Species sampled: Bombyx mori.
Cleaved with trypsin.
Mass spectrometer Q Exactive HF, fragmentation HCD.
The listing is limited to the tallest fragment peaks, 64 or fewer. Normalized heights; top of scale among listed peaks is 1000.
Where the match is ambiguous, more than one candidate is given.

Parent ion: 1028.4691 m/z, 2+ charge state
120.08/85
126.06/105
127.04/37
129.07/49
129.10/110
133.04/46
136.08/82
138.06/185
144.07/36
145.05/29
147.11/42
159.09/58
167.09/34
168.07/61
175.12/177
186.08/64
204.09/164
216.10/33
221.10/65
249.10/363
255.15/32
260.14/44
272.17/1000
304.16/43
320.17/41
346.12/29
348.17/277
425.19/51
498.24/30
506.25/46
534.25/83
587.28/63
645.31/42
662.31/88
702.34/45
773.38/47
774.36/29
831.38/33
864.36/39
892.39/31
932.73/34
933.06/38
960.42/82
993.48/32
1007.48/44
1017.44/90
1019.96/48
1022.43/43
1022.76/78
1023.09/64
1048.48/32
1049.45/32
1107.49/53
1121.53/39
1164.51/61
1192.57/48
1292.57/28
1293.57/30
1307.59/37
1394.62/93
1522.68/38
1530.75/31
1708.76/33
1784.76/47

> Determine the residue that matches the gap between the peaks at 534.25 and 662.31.
With a residue mass of 128.06, glutamine (Q) matches the gap of 128.06.

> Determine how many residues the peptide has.
Residues: 18.

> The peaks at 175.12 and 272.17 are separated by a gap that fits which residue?
The spacing comes out at 97.05. That corresponds to proline (P), residue mass 97.05.

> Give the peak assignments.
ion	m/z
y(1) +R	175.12
y(2) +P	272.17
y(5) +AED	587.28
y(7) +SV	773.38
y(9) +SF	1007.48
y(10) +N	1121.53
y(11) +A	1192.57
y(12) +D	1307.59
y(13) +S	1394.62
y(14) +Q	1522.68
y(15) +W	1708.76
b(2) +[Gln->pyro-Glu]-QH	249.10
b(3) +V	348.17
b(4) +W	534.25
b(5) +Q	662.31
b(7) +SD	864.36
b(9) +AN	1049.45
b(16)	1784.76
y(2)-NH3	255.15
a(2)	221.10
a(3)	320.17
a(4)	506.25
parent-NH3(2+)	1019.96
internal-QS	216.10
F immonium	120.08
W immonium	159.09

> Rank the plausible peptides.
[Gln->pyro-Glu]-QHVWQSDANSFSVAEDPR
Certainty: secure, 99%

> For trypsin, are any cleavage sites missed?
None were missed.

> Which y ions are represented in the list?
y1, y2, y5, y7, y9, y10, y11, y12, y13, y14 and y15.

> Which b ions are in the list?
b2, b3, b4, b5, b7, b9 and b16.

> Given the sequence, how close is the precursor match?
Since the calculated m/z is 1028.4614, the error works out to +7.5 ppm.